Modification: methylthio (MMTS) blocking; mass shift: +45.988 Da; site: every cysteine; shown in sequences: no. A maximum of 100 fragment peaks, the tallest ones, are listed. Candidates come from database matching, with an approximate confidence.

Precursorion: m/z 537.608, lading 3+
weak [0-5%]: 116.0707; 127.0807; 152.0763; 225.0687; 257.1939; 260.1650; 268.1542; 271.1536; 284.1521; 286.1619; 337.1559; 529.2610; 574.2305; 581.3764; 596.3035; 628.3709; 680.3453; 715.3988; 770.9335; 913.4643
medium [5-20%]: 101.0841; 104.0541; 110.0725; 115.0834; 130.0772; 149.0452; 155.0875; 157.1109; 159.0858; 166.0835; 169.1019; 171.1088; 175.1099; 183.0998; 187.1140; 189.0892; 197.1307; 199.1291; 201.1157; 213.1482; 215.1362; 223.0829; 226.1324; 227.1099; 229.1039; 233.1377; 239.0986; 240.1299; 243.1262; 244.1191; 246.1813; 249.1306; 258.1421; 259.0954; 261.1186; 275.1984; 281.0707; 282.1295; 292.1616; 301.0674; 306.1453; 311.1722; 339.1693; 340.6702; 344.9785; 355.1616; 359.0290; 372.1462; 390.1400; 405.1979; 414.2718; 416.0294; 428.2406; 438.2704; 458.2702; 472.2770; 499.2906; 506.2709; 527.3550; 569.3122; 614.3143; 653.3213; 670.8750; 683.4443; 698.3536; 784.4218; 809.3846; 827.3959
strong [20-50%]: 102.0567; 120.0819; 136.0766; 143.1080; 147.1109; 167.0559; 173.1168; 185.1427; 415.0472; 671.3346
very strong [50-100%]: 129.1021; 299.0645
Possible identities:
* KGLEADGLEEMYKK, probability 0.99
Calculated mass: 1609.8022 Da
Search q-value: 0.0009
Observed mass: 1609.802 Da
Order taken from the database: K1-A5, Y12-K13
Fragment assignments:
104.0541	immonium M
129.1021	y1-H2O
136.0766	immonium Y
147.1109	y1
405.1979	y6-H2O++
438.2704	y3
499.2906	b5
569.3122	y4
596.3035	b6-H2O
614.3143	b6
653.3213	b7-H2O
671.3346	b7
680.3453	y5-H2O
698.3536	y5
784.4218	b8
809.3846	y6-H2O
827.3959	y6
913.4643	b9

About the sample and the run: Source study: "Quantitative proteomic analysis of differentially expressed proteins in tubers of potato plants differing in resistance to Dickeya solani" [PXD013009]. Origin (species): Solanum tuberosum. Digested with trypsin. The experiment used Q Exactive as its mass spectrometer.